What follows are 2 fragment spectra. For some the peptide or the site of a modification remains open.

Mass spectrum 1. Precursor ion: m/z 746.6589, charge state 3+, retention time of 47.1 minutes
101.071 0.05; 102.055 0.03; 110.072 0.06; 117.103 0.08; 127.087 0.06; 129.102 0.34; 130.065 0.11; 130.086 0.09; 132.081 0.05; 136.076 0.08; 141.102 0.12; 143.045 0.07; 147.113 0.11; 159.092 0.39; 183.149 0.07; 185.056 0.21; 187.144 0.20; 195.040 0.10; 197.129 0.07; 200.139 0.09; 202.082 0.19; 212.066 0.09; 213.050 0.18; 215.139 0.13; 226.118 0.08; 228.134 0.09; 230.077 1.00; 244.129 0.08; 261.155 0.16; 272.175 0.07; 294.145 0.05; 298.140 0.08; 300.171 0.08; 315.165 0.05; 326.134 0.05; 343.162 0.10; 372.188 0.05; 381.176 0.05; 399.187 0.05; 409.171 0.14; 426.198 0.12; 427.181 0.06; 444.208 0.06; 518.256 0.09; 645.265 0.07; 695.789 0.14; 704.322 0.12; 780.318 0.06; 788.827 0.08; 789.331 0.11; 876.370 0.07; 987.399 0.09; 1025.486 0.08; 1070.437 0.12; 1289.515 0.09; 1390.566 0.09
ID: DNLTLWTSD(cam)MQGDGEEQNK, 0.30; DNLTLWTSDM(cam)QGDGEEQNK, 0.30
Peaks accounted for (top candidate):
  147.113 y1
  261.155 y2
  518.256 y4
  704.322 y6
  876.370 y8
  230.077 b2
  343.162 b3
  444.208 b4
  129.102 y1-H2O
  130.086 y1-NH3
  244.129 y2-NH3
  372.188 y3-NH3
  987.399 y9-NH3
  1289.515 y11-H2O
  212.066 b2-H2O
  213.050 b2-NH3
  326.134 b3-NH3
  426.198 b4-H2O
  427.181 b4-NH3
  202.082 a2
  315.165 a3
  187.144 internal-LT-CO
  197.129 internal-LT-H2O
  200.139 internal-NL-CO
  215.139 internal-LT
  228.134 internal-NL
  272.175 internal-LW-CO
  300.171 internal-LW
  101.071 immonium Q
  102.055 immonium E
  159.092 immonium W

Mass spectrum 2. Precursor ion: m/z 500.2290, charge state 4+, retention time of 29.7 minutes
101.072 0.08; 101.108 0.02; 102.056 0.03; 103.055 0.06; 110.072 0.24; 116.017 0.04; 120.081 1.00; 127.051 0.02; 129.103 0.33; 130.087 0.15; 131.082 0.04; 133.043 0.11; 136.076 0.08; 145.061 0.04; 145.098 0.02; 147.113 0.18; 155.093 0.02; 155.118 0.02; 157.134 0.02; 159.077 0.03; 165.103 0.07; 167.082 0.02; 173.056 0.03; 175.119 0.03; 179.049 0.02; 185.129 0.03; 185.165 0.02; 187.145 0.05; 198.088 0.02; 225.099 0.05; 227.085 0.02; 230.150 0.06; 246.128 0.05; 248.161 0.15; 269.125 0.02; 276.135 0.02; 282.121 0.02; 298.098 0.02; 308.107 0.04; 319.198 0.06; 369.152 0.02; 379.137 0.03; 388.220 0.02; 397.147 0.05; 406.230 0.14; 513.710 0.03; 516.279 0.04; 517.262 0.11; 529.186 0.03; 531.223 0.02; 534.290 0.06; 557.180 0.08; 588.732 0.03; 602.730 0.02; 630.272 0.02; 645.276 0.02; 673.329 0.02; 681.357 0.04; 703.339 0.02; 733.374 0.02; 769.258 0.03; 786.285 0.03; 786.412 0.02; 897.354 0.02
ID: N(deam)GSHC(cam)PDKFC(cam)LFQSATK, 0.99
Formula: C85H128N24O28S2 | Precursor mass error: +4.9 ppm | Order not fixed by the main ion series: N1-G2, S3-H4, P6-D7, F9-C10
Peaks accounted for:
  147.113 y1
  248.161 y2
  319.198 y3
  406.230 y4
  534.290 y5
  681.357 y6
  173.056 b2
  397.147 b4
  557.180 b5
  769.258 b7
  897.354 b8
  602.730 b10^2+
  129.103 y1-H2O
  130.087 y1-NH3
  230.150 y2-H2O
  388.220 y4-H2O
  516.279 y5-H2O
  517.262 y5-NH3
  379.137 b4-H2O
  513.710 b9-H2O^2+
  145.061 a2
  369.152 a4
  529.186 a5
  131.082 internal-SA-CO
  159.077 internal-SA
  225.099 internal-SH
  276.135 internal-FQ
  282.121 internal-GSH
  298.098 internal-HC(cam)
  308.107 internal-FC(cam)
  101.072 immonium Q
  101.108 immonium K
  110.072 immonium H
  120.081 immonium F
  133.043 immonium C(cam)

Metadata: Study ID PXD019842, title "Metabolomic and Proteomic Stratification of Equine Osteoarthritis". Sample origin: Equus caballus. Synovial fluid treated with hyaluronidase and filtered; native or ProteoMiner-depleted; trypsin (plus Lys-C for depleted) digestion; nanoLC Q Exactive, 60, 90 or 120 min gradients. Protease: trypsin. For these measurements the instrument was Q Exactive.